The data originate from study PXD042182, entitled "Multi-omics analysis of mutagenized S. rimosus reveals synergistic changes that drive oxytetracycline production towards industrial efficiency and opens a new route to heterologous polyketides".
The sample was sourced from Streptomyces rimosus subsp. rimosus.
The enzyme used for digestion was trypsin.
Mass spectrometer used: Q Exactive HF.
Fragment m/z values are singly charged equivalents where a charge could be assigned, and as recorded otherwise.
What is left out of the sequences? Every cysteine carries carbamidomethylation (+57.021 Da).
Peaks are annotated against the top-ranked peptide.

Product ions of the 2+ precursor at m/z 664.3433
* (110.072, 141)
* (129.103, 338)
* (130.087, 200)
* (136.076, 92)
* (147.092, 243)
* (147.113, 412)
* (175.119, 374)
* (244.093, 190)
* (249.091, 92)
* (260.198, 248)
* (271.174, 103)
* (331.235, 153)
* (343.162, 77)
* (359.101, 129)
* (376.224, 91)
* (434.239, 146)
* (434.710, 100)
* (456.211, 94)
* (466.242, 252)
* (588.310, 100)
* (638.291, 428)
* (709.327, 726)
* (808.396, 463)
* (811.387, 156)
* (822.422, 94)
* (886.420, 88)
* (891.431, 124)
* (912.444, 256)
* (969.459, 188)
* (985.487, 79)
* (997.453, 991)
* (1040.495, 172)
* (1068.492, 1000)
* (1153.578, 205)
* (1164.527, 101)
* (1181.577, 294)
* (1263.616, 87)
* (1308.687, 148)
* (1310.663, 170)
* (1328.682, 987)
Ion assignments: immonium H 110.07 | y1-H2O 129.10 | y1-NH3 130.09 | y1 147.11 | y2 260.20 | y3 331.24 | b8++ 434.71 | b7 811.39 | a9 969.46 | b9 997.45 | a10 1040.50 | b10 1068.49 | a11 1153.58 | b11 1181.58
Possible sequences:
1. HRDGMTLGEALK (probable)
Modified residues: none; Molecular formula: C55H94N18O18S; Calculated mass: 1326.6714 Da; Backbone bonds with an ion: 5 of 11; Taxon: Streptomyces rimosus; Measured neutral mass: 1326.672 Da